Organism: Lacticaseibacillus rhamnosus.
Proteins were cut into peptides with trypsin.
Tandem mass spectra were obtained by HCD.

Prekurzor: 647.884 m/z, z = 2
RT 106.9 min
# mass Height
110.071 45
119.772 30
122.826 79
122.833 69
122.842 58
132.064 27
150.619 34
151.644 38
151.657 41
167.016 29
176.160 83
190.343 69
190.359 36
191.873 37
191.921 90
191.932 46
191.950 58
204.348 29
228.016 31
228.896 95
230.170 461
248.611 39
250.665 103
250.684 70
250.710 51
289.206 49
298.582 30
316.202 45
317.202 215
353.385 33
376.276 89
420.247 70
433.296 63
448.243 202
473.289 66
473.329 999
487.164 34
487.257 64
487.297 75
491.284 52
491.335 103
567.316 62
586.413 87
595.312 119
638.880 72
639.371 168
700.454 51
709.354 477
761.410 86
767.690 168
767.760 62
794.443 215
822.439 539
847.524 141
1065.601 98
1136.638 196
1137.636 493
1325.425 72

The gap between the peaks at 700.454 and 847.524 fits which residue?
A gap of 147.070 fits phenylalanine (F), residue mass 147.068.

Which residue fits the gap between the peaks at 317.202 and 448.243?
The interval measures 131.041 and matches methionine (M), residue mass 131.040.

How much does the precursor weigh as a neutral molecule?
1293.753 Da, which is the difference m/z − 1.00728 multiplied by 2.

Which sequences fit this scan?
[+229.1629]-SMFNIPK[+229.1629]
Confidence: 0.99
Next best: none in contention

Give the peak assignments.
230.17 tag ion, 289.21 a1+, 317.20 b1+, 376.28 y1+, 420.25 a2+, 448.24 b2+, 473.33 y2+, 567.32 a3+, 586.41 y3+, 595.31 b3+, 638.88 parent-H2O++, 639.37 parent-NH3++, 700.45 y4+, 709.35 b4+, 794.44 a5+, 822.44 b5+, 847.52 y5+